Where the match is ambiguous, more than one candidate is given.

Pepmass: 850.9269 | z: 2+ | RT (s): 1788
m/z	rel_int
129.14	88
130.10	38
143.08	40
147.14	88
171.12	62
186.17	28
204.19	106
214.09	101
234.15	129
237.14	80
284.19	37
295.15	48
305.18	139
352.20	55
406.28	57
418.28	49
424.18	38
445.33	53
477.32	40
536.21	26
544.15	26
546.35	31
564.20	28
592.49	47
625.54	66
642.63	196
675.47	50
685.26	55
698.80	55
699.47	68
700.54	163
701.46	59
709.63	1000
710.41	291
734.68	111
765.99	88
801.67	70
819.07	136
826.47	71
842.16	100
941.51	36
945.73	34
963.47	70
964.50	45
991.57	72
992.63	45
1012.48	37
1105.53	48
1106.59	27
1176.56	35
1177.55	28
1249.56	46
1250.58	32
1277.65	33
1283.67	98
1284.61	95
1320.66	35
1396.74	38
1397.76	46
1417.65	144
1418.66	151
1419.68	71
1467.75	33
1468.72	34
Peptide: GLIPAGTQHSMMATTGK (confidence 99%)
Mods: none
Theoretical neutral mass: 1699.8386 Da
Precursor error: +0.4 ppm
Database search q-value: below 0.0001
Source protein: Protein PRRC2C (Prrc2c, Q3TLH4)
Location: 2590-2606
Protein's organism: Mus musculus
Measured neutral mass: 1699.839 Da
Residues whose order the peaks leave open: G1-L2, G6-T7, S10-M12
Assignments: 129.14 -> y1-H2O | 143.08 -> a2 | 147.14 -> y1 | 171.12 -> b2 | 186.17 -> y2-H2O | 204.19 -> y2 | 284.19 -> b3 | 305.18 -> y3 | 406.28 -> y4 | 477.32 -> y5 | 546.35 -> y10²⁺ | 592.49 -> b7-H2O | 625.54 -> y12²⁺ | 700.54 -> y14-H2O²⁺ | 709.63 -> y14²⁺ | 765.99 -> y15²⁺ | 826.47 -> y8 | 842.16 -> p-H2O²⁺ | 963.47 -> y9 | 964.50 -> y9 isotope | 1249.56 -> y12 | 1250.58 -> y12 isotope | 1277.65 -> b13-H2O | 1320.66 -> y13 | 1396.74 -> b14 | 1417.65 -> y14 | 1418.66 -> y14 isotope

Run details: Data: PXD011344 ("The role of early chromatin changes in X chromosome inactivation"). The sample material stems from Mus musculus. Experimental condition: strain: TX1072 female embryonic stem cell line or derived clone; material: embryonic stem cell nuclear extract; extract: anti-FLAG immunoprecipitation, on-bead digest. Proteins were proteolysed with trypsin. Spectra were acquired by HCD fragmentation; the instrument was Orbitrap Fusion. Fragments were measured at unit resolution, so match them within 0.5 m/z.